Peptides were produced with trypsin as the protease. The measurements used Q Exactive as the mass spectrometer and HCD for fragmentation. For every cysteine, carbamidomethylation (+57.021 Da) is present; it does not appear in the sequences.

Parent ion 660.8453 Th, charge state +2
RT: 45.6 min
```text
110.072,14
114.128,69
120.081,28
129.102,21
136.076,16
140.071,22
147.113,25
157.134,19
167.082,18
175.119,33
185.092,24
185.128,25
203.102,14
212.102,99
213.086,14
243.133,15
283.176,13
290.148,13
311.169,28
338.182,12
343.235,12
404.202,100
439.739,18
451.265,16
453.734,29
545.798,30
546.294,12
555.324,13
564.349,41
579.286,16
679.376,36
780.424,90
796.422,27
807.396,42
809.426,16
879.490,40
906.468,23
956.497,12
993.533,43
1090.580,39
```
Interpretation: ETPNVTDILYR
Probability: 99%
PTMs: none
Calculated monoisotopic mass: 1319.6721 Da
Share of listed intensity explained: 38%
Backbone bonds with an ion: 9 of 10
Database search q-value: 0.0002
Measured neutral mass: 1319.676 Da
Order not fixed by the main ion series: E1-T2
Explained peaks: y6 at 780.42; y8 at 993.53; y4 at 564.35; y7 at 879.49; y9 at 1090.58; y5 at 679.38; y1 at 175.12; y9 2+ at 545.80; int(PNV) at 311.17; imm Y at 136.08; y3 at 451.27; b2-H2O at 213.09; a2 at 203.10; y2 at 338.18